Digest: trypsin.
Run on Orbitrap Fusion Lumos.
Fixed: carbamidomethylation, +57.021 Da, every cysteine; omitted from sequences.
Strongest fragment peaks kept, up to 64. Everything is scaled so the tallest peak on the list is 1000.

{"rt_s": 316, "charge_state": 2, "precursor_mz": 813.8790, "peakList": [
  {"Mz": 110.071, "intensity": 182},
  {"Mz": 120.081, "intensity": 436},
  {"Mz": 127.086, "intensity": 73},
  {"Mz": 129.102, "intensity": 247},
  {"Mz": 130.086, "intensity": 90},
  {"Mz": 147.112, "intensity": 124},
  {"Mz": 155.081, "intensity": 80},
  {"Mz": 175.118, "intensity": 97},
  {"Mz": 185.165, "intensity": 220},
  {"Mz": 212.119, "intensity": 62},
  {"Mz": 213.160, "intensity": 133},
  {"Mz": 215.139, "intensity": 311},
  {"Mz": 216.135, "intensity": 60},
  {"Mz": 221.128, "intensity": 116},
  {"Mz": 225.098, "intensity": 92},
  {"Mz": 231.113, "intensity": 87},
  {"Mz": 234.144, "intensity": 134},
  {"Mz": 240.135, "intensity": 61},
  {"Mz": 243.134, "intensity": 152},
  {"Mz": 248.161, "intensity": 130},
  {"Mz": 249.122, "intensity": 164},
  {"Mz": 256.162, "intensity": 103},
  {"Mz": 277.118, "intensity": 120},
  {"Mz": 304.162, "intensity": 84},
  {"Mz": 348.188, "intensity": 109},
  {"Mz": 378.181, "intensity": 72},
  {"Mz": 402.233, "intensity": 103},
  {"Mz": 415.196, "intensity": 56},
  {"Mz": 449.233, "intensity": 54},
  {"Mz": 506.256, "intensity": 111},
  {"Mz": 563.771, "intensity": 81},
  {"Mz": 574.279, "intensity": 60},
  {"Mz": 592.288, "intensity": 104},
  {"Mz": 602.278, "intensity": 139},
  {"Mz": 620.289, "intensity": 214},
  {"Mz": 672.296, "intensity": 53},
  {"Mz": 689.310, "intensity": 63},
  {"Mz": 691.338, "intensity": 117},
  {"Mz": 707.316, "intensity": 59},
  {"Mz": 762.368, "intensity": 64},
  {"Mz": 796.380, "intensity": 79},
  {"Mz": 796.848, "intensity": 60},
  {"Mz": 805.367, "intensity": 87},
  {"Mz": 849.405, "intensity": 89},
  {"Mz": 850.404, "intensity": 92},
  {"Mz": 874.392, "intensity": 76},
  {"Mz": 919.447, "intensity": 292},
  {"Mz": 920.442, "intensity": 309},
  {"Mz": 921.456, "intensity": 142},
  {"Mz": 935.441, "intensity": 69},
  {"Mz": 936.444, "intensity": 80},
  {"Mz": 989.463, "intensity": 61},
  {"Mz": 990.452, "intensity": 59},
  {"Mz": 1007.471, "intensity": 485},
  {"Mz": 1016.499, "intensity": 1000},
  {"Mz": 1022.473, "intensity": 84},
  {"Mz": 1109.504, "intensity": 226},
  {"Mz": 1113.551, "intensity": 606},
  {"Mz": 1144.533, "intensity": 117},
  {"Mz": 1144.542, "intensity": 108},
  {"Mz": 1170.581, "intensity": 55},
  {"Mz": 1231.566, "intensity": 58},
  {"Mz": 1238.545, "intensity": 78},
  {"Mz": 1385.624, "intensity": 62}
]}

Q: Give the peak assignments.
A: imm H 110.071, imm F 120.081, y1-H2O 129.102, y1-NH3 130.086, y1 147.112, y2-H2O 216.135, a2 221.128, int(SH) 225.098, b2-H2O 231.113, y2 234.144, b2 249.122, y3 348.188, b3-H2O 378.181, y4 449.233, y5 506.256, y12-H2O²⁺ 563.771, a5 592.288, b5-H2O 602.278, b5 620.289, b6-H2O 689.310, y7 691.338, b6 707.316, y8 762.368, precursor-NH3²⁺ 805.367, y9 849.405, y9 iso1 850.404, y10 920.442, y11-NH3 990.452, b10 1007.471, y12 1144.533, y13 1231.566

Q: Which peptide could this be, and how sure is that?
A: {"FTFSHSASAANGTNSK": "99%"}

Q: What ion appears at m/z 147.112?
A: The ion y1 gives the peak at m/z 147.112; it corresponds to the last residue (K), charge 1+.

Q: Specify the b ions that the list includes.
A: b2, b5, b6 and b10.

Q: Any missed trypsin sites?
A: Missed sites: 0.

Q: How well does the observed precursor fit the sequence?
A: The deviation from the calculated m/z of 813.8790 is 0.0 ppm.